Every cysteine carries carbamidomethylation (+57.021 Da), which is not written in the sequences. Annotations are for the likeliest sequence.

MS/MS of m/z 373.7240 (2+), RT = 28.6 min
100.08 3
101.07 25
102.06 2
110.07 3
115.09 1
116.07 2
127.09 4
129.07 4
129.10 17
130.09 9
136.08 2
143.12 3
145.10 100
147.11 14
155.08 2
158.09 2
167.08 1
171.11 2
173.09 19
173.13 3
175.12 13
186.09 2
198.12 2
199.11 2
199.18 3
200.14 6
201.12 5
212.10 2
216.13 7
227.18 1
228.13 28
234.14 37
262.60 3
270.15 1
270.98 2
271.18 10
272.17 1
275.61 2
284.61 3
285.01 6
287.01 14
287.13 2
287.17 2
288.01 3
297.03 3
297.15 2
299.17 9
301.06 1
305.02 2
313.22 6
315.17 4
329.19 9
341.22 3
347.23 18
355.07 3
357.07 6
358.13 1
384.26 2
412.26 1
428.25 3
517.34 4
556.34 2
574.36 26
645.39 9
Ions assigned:
ion	m/z
y1+ +K	147.11
y2+ +S	234.14
y3+ +I	347.23
y5+ +GI	517.34
y6+ +G	574.36
y7+ +A	645.39
b2+ +TA	173.09
b4+ +GG	287.13
y1-H2O+	129.10
y1-NH3+	130.09
y2-H2O+	216.13
y6-H2O+	556.34
b2-H2O+	155.08
b3-H2O+	212.10
a2+	145.10
AG-CO internal	101.07
AG internal	129.07
GI-CO internal	143.12
GI internal	171.11
IS-CO internal	173.13
AGG internal	186.09
II-CO internal	199.18
IS internal	201.12
II internal	227.18
GGI internal	228.13
AGGI internal	299.17
GGII internal	341.22
Rank 1: TAGGIISK (confident)
Modifications: none
Error: +0.1 ppm
Share of listed intensity explained: 73%
Neutral mass: 745.433 Da
Residues whose order the peaks leave open: none

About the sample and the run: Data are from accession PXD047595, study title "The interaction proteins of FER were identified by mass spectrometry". Material from Arabidopsis thaliana was analysed. Sample conditions: genotype: FER-GFP transgenic; treatment: FER-GFP pull-down. Proteins were proteolysed with trypsin. MS instrument: Q Exactive Plus | fragmentation: HCD.